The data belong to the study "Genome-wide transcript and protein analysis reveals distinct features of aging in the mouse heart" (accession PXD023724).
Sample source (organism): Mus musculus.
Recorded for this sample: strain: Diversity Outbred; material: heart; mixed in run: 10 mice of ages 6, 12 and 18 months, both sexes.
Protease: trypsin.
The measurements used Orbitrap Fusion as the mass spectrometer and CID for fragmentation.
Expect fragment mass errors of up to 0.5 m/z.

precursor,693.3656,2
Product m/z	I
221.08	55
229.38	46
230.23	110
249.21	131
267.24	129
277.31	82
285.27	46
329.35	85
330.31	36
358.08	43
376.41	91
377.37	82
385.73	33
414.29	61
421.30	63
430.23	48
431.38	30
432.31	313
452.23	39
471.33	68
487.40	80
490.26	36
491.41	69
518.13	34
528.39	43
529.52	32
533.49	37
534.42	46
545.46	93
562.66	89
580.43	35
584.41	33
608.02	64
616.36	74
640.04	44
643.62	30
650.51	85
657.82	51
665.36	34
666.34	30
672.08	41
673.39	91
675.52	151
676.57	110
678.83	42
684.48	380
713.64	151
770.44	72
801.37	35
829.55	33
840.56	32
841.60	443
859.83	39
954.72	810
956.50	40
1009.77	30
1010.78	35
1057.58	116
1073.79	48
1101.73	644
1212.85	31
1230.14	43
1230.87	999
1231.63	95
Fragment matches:
  1230.87 b(10)+
  954.72 b(8)+
  1101.73 b(9)+
  841.60 b(7)+
  684.48 parent-H2O++
  432.31 y(3)+
  713.64 b(5)+
  267.24 y(2)-H2O+
  1057.58 y(10)+
  545.46 y(4)+
  673.39 y(6)+
  329.35 b(1)+
  487.40 b(3)+
  616.36 y(5)+
  770.44 b(6)+
  414.29 y(3)-H2O+
  430.23 b(2)+
  1073.79 a(9)+
  285.27 y(2)+
  956.50 y(9)+
  584.41 b(4)+
  1212.85 b(10)-H2O+
Matches: {"[TMT6plex]-VTGPEGALFEH": 0.99}
Calculated mass: 1384.7190 Da; Precursor mass error: -1.7 ppm; Bonds covered: 10 of 10; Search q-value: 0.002; Protein: Gamma-sarcoglycan (Sgcg, P82348); Species: Mus musculus; Measured neutral mass: 1384.717 Da; Stretches of unproven order: none